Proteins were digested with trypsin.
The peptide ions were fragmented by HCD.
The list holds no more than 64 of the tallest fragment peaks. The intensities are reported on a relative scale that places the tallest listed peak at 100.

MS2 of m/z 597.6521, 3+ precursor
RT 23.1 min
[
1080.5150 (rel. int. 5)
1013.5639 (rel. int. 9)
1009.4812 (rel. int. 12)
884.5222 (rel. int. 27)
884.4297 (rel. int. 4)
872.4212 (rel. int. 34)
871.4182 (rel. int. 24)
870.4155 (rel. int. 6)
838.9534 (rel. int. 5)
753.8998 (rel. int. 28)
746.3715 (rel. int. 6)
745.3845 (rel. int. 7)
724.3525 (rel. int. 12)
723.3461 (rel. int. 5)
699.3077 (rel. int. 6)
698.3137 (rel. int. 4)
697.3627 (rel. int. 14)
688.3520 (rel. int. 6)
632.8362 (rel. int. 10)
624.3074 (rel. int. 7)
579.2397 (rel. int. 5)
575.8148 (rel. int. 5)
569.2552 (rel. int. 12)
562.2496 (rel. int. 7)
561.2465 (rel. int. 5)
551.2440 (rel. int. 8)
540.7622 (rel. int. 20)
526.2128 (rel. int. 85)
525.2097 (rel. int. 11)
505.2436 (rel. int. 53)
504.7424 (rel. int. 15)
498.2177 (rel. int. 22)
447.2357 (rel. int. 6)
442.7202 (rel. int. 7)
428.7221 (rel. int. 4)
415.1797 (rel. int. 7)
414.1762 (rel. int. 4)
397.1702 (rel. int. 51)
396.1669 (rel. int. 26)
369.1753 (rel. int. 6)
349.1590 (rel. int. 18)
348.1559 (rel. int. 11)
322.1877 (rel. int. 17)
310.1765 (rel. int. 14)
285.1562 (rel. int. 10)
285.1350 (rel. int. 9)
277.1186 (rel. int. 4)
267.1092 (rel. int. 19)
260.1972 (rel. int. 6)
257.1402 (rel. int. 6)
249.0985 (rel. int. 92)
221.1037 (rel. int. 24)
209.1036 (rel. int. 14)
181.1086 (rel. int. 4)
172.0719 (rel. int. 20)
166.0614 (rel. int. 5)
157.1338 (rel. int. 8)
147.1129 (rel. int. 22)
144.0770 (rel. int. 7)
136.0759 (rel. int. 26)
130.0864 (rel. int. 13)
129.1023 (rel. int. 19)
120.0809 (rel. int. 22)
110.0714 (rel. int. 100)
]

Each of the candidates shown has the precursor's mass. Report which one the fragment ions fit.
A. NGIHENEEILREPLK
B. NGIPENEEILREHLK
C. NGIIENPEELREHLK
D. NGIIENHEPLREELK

Candidate D. Number of matched b and y ions: 6 for A, 6 for B, 9 for C and 11 for D.

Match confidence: 99%
Annotation: {"110.0714": "H immonium", "753.8998": "y12 2+", "884.5222": "y7", "147.1129": "y1", "172.0719": "b2", "129.1023": "y1-H2O", "697.3627": "y11 2+", "130.0864": "y1-NH3", "632.8362": "y10 2+", "285.1562": "b3", "1013.5639": "y8", "144.0770": "a2", "745.3845": "y12-NH3 2+", "688.3520": "y11-H2O 2+", "260.1972": "y2", "575.8148": "y9 2+", "838.9534": "y14 2+"}